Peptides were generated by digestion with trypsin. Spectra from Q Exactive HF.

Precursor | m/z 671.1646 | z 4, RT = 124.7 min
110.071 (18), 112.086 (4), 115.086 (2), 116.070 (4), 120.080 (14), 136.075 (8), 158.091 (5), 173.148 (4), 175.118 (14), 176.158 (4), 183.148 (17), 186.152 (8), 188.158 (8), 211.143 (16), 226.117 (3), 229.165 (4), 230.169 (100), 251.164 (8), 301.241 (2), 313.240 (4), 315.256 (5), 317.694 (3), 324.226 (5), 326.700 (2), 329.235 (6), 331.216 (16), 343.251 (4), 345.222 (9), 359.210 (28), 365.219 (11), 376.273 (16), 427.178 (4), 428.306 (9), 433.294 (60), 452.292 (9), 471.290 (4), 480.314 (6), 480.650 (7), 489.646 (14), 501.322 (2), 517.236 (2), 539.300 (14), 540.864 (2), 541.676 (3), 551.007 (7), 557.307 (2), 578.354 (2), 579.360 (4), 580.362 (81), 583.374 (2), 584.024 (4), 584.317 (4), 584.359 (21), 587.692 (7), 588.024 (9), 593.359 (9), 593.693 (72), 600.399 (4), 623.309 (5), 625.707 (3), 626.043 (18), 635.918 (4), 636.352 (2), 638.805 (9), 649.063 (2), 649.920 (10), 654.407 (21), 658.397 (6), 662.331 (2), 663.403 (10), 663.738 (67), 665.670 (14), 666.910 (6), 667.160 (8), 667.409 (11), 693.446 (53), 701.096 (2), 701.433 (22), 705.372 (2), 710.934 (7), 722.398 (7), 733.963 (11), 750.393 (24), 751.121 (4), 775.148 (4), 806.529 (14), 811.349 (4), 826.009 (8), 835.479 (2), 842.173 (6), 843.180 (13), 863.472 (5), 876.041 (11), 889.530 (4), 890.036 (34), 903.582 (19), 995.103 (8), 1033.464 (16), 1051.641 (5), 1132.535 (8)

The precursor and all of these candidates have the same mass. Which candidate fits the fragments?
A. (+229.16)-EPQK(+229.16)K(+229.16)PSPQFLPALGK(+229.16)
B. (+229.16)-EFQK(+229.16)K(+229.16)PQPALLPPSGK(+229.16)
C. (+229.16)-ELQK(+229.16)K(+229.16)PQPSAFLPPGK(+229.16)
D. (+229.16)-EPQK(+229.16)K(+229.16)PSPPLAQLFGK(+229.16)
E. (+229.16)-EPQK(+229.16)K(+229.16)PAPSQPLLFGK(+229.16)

E: (+229.16)-EPQK(+229.16)K(+229.16)PAPSQPLLFGK(+229.16).

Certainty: 99%
Peak labels: immonium F 120.080; int(PL-CO) 183.148; int(PL) 211.143; int(PQ) 226.117; intact tag 230.169; int(PLL) 324.226; a1 331.216; b1 359.210; y1 376.273; y2 433.294; y6²⁺ 452.292; b4²⁺ 471.290; b7³⁺ 489.646; b9³⁺ 551.007; y3 580.362; int(PQK(+229.16)) 583.374; b3 584.317; b10³⁺ 593.693; b11³⁺ 626.043; b5²⁺ 649.920; b12³⁺ 663.738; precursor-NH3⁴⁺ 666.910; precursor-NH3⁴⁺ isotope 667.160; precursor-NH3⁴⁺ 2nd isotope 667.409; y4 693.446; b13³⁺ 701.433; b7²⁺ 733.963; y15³⁺ 775.148; y5 806.529; b9²⁺ 826.009; b10²⁺ 890.036; y6 903.582; b12²⁺ 995.103; b13²⁺ 1051.641